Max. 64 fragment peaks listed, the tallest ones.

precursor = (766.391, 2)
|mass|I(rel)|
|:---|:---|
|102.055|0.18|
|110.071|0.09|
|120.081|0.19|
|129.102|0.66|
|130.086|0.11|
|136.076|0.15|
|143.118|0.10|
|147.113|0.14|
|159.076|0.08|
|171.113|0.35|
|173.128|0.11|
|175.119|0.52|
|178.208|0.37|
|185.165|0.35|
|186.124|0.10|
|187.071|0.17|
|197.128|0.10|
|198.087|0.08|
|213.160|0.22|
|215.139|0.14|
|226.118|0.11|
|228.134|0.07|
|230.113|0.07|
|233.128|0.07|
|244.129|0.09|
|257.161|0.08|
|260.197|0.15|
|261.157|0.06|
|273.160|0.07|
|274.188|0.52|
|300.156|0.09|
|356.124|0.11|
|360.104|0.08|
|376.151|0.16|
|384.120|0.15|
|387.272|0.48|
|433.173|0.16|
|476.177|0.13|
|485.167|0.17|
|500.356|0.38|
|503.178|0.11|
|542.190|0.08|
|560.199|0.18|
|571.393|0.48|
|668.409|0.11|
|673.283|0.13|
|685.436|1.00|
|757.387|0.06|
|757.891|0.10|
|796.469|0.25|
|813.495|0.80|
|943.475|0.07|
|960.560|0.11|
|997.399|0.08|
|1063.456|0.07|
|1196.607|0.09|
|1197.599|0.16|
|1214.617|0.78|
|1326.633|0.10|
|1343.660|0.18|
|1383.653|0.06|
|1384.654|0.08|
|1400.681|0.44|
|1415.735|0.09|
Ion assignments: 175.119 y1+ +R, 387.272 y3+ +VL, 500.356 y4+ +L, 1214.617 y9+, 171.113 b2+ +GL, 433.173 b4+ +M[+15.9949]N[+0.9840], 1197.599 y9-NH3+, 143.118 a2+, 376.151 int(LM[+15.9949]N[+0.9840]), 136.076 imm Y
Proposed sequence: GLM[+15.9949]N[+0.9840]LN[+0.9840]KY[+79.9663]LVLR
Reliability: probable
Mods: oxidation on M3, deamidation on N4, deamidation on N6 and phosphorylation on Y8
Intensity explained: 25%
Backbone bonds with an ion: 6 of 11
Observed mass: 1530.767 Da

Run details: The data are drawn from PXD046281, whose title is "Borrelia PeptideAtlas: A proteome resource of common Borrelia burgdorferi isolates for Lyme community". Sample from Borreliella burgdorferi. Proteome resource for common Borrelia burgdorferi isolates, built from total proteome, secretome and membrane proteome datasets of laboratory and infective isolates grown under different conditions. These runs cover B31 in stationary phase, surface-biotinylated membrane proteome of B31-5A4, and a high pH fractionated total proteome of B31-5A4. Sample details: run type: fraction series; strain: B31-5A4; extract: total proteome, high pH reversed-phase fractionation; fraction: fraction 9.